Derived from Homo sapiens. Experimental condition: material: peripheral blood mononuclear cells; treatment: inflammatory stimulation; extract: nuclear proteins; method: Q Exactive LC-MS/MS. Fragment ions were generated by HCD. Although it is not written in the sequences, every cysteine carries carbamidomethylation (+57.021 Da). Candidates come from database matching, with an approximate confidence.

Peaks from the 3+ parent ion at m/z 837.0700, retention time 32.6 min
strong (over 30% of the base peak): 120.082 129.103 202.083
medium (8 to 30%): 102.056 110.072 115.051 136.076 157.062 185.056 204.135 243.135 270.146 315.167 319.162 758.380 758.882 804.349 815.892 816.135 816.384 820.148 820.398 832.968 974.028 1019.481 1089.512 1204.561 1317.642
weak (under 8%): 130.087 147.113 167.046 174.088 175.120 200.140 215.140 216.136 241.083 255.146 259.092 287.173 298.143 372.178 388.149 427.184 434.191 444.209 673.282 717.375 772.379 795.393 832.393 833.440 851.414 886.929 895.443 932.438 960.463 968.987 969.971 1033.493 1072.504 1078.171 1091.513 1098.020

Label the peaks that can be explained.
  147.113 y1
  204.135 y2
  319.162 y3
  434.191 y4
  804.349 y7
  932.438 y8
  1019.481 y9
  1204.561 y11
  1317.642 y12
  795.393 y15(2+)
  895.443 y17(2+)
  968.987 y18(2+)
  1033.493 y19(2+)
  1098.020 y20(2+)
  202.083 b2
  315.167 b3
  444.209 b4
  129.103 y1-H2O
  130.087 y1-NH3
  673.282 y6-NH3
  1072.504 y10-H2O
  758.380 y14-NH3(2+)
  851.414 y16-NH3(2+)
  886.929 y17-NH3(2+)
  960.463 y18-NH3(2+)
  1089.512 y20-NH3(2+)
  185.056 b2-NH3
  298.143 b3-NH3
  427.184 b4-NH3
  174.088 a2
  287.173 a3
  215.140 internal IE-CO
  216.136 internal SK
  241.083 internal EE-H2O
  243.135 internal IE
  259.092 internal EE
  372.178 internal IEE
  102.056 imm. E
  120.082 imm. F
  758.882 y14-NH3(2+) iso1

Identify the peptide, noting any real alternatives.
SNIEEFAEGSKINASKNQQDDGK [90%]

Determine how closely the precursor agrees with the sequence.
Expected m/z 837.0649; deviation +6.1 ppm.

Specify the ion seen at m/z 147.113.
It is y1 at m/z 147.113: the last residue (K), charge 1+.

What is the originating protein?
Heterogeneous nuclear ribonucleoprotein D-like (HNRNPDL, O14979), residues 127 to 149.